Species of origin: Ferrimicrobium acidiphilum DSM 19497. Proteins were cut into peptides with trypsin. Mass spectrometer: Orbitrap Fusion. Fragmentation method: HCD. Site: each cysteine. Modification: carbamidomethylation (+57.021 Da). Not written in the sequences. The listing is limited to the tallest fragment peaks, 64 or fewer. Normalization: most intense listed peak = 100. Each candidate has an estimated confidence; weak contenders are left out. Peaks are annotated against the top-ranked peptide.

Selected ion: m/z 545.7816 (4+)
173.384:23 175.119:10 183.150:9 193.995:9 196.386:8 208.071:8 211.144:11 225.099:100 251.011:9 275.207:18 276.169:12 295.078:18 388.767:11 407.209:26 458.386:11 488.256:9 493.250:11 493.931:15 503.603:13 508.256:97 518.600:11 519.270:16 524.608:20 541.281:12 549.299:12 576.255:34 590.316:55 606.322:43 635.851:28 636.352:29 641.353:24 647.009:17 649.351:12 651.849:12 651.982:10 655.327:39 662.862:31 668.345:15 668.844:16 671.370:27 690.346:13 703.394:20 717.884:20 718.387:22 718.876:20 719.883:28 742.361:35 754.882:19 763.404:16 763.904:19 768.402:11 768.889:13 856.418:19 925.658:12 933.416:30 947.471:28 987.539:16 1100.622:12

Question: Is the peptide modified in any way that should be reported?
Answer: No, none.

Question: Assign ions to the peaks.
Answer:
  175.119 y1 +R
  276.169 y2 +T
  407.209 y3 +M
  508.256 y4 +T
  655.327 y5 +F
  742.361 y6 +S
  225.099 b2 +SH
  549.299 b10++
  606.322 b11++ +N
  662.862 b12++ +I
  719.883 b13++ +N
  763.404 b14++ +S
  754.882 b14-NH3++
  541.281 precursor-H2O++++
  763.904 b14++ isotope

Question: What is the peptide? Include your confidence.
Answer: SHPIVQGQHININSFTMTR
Confidence: almost certain
Likely interfering peptide: M(ox)M(ox)APILDEIAEDKK/3 at m/z 545.94, with y2 275.207, b2 295.078, b5 576.255, y5 590.316, b8 933.416, y8 947.471